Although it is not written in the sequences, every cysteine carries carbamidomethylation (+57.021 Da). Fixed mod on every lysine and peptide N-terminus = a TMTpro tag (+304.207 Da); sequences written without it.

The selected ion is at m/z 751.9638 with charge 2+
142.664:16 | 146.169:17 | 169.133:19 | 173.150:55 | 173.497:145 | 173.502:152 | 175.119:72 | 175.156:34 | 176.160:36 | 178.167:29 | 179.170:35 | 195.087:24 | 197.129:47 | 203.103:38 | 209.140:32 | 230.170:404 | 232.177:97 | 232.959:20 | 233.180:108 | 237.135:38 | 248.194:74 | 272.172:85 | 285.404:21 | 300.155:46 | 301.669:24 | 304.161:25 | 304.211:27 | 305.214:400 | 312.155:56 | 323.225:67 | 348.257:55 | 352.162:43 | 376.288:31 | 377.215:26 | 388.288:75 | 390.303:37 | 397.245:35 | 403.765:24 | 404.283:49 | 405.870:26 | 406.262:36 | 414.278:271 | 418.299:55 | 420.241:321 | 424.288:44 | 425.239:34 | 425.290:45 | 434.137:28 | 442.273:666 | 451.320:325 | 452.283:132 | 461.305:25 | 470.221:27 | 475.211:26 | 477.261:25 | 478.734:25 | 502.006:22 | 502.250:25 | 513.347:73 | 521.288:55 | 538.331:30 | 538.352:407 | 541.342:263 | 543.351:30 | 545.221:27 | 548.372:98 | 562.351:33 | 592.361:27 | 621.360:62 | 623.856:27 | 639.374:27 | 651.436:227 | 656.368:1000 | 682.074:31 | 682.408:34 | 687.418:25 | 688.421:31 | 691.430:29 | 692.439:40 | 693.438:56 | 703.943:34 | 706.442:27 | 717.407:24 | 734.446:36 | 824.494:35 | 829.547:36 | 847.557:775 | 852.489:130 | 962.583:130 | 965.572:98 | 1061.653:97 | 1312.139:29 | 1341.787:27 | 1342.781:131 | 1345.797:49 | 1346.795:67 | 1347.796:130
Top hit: HVDPVISK - confident
PTMs: only the fixed ones | Elemental formula: C56[13C]14H117N13[15N]4O18 | Calculated monoisotopic mass: 1501.9114 Da | Precursor mass error: +1.1 ppm | Backbone bonds with an ion: 7 of 7 | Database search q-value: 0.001 | Precursor neutral mass: 1501.913 Da
Interpreted peaks: internal-PV-CO (169.133), internal-PV (197.129), cleaved tag (305.214), internal-VDP (312.155), b4++ (377.215), internal-PVIS (397.245), a1+ (414.278), internal-DPVI (425.239), b1+ (442.273), y1+ (451.320), a2+ (513.347), y2+ (538.352), b2+ (541.342), y3+ (651.436), b3+ (656.368), a5+ (824.494), y5-H2O+ (829.547), y5+ (847.557), b5+ (852.489), y6+ (962.583), b6+ (965.572), y7+ (1061.653)

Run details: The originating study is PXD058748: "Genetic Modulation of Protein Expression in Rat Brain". organism=Rattus norvegicus. Sample details: material: whole brain. Digestion enzyme: trypsin. Run on Orbitrap Fusion, fragmented with HCD.